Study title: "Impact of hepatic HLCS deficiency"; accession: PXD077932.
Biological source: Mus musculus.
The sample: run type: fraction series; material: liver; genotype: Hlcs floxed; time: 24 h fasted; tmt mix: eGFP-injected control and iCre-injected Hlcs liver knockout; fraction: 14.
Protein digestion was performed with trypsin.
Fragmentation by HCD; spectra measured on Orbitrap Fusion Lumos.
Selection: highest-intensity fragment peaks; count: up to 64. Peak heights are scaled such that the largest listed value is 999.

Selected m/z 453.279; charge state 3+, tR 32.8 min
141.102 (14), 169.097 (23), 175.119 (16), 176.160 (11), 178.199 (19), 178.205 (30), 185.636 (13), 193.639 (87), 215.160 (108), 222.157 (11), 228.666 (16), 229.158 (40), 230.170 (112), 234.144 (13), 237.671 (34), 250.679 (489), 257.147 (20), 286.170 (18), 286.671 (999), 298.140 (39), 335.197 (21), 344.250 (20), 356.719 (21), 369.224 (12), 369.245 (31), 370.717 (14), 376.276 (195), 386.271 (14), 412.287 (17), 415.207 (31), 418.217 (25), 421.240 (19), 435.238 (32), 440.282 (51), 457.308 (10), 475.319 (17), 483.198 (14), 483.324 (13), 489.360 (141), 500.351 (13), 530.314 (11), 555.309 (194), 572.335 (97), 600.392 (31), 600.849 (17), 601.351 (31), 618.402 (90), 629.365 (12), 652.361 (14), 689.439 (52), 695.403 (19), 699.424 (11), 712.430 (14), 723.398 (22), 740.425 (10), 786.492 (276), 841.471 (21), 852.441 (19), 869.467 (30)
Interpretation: [TMT6plex]-RADPAELK[TMT6plex]
ID confidence: almost certain, 99%
Modifications: a TMT 6/10/11-plex tag on the N-terminus and a TMT 6/10/11-plex tag on K8
Elemental formula: C54[13C]8H106N14[15N]2O17
Calculated monoisotopic mass: 1356.8131 Da
Intensity explained: 70%
Order taken from the database: none
Peak annotations:
141.102 14 int PA-CO
169.097 23 int PA
175.119 16 ?
176.160 11 ?
178.199 19 ?
178.205 30 ?
185.636 13 ?
193.639 87 b1++
215.160 108 ?
222.157 11 ?
228.666 16 ?
229.158 40 b2++
230.170 112 cleaved tag
234.144 13 ?
237.671 34 ?
250.679 489 ?
257.147 20 ?
286.170 18 ?
286.671 999 b3++
298.140 39 int PAE
335.197 21 b4++
344.250 20 ?
356.719 21 ?
369.224 12 ?
369.245 31 ?
370.717 14 b5++
376.276 195 y1
386.271 14 b1
412.287 17 ?
415.207 31 ?
418.217 25 ?
421.240 19 ?
435.238 32 b6++
440.282 51 b2-NH3
457.308 10 b2
475.319 17 ?
483.198 14 ?
483.324 13 ?
489.360 141 y2
500.351 13 ?
530.314 11 ?
555.309 194 b3-NH3
572.335 97 b3
600.392 31 y3-H2O
600.849 17 ?
601.351 31 ?
618.402 90 y3
629.365 12 ?
652.361 14 b4-NH3
689.439 52 y4
695.403 19 ?
699.424 11 ?
712.430 14 a5
723.398 22 b5-NH3
740.425 10 b5
786.492 276 y5
841.471 21 a6
852.441 19 b6-NH3
869.467 30 b6